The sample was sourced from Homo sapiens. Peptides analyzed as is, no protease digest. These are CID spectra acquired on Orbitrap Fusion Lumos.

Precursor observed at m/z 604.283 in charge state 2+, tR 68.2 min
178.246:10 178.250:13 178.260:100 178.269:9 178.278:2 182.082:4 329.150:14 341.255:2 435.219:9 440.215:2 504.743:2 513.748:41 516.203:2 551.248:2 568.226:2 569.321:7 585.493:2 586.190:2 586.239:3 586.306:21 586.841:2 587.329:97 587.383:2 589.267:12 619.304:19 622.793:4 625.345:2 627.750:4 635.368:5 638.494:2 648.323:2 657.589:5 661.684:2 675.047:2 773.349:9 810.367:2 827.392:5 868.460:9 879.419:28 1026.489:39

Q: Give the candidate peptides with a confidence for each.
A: RMFPSPYFY
Match probability: 0.99

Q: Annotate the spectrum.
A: 513.75 (b(8)++) | 1026.49 (b(8)) | 879.42 (b(7)) | 619.30 (b(5)) | 329.15 (y(2)) | 589.27 (y(4)) | 435.22 (b(3)) | 773.35 (y(6)) | 182.08 (y(1)) | 504.74 (b(8)-H2O++) | 440.22 (b(7)++)

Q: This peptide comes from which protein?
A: BarH-like 1 homeobox protein (BARHL1, Q9BZE3), residues 255 to 263; it is shared, with other genes numbering 1.